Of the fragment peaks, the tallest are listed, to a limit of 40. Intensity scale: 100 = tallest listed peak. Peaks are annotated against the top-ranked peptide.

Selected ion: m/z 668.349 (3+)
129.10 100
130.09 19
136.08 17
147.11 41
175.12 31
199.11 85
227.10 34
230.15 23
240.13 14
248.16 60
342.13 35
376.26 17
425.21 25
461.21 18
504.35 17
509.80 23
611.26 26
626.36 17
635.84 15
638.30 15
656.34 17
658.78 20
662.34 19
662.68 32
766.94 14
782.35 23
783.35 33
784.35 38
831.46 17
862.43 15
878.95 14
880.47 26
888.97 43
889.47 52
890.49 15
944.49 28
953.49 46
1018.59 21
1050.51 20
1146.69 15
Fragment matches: 129.10 y1-18, 130.09 y1-17, 147.11 y1, 199.11 a2, 227.10 b2, 230.15 y2-18, 248.16 y2, 342.13 b3, 376.26 y3, 504.35 y4, 509.80 y8(2+), 662.34 precursor-18(3+), 662.68 precursor-17(3+), 766.94 y12(2+), 831.46 y13(2+), 888.97 y14(2+), 889.47 y14(2+) 13C, 890.49 y7, 944.49 y15-18(2+), 953.49 y15(2+), 1018.59 y8
Leading candidate: PEDEEEKKKQEEKKTK (confidence 0.99)
Formula: C84H143N23O33
Theoretical neutral mass: 2002.0219 Da
Matched intensity: 65%
Cleavages seen: 10 of 15
Order taken from the database: E5-K8, Q10-E12

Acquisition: Sample organism: Homo sapiens. Recorded for this sample: clinical group: histologically normal; time: fetal; material: ovary; extract: basic reversed-phase peptide fractionation; method: basic reversed-phase fractionation, LTQ Orbitrap Elite; fraction: 07. For these spectra the fragmentation method was HCD.